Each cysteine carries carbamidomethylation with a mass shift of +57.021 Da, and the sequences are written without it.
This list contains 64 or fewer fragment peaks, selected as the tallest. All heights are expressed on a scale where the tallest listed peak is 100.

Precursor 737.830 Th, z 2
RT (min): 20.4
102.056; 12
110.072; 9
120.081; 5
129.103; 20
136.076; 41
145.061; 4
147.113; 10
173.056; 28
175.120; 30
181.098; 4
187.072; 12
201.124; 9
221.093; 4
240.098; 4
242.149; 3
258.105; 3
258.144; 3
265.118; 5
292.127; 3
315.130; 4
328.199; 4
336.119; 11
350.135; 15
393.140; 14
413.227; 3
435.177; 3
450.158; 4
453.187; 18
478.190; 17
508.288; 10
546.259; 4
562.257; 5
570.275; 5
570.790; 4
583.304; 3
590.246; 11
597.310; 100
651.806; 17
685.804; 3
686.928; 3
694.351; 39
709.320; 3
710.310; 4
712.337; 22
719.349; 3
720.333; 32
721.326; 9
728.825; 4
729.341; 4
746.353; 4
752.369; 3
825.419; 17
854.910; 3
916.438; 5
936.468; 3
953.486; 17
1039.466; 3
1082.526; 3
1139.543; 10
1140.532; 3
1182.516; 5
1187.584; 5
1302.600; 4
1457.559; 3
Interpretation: (carb)-EYGEQIDPSTHR (99%)
Mods: carbamylation on the N-terminus
Molecular formula: C61H91N19O24
Intensity explained: 60%
Protein: Protein canopy homolog 2 (CNPY2, Q9Y2B0)
Precursor neutral mass: 1473.645 Da
Peak labels: y1 (175.12); y3 (413.23); y5 (597.31); y6 (712.34); y7 (825.42); y8 (953.49); y9 (1082.53); y10 (1139.54); y10(2+) (570.28); y11 (1302.60); y11(2+) (651.81); b1 (173.06); b2 (336.12); b3 (393.14); a1 (145.06); parent-18(2+) (728.83); int GE (187.07); int YG (221.09); int QI (242.15); int GEQ (315.13); int YGE (350.14); int YGEQ (478.19); imm E (102.06); imm H (110.07); imm Y (136.08)

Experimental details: Taxon: Homo sapiens. Sample details: run type: fraction series; strain: Hep3B; material: cells; health: hepatocellular carcinoma; method: Q Exactive, data-dependent LC-MS/MS; fraction: fraction 16. The experiment used HCD for fragmentation.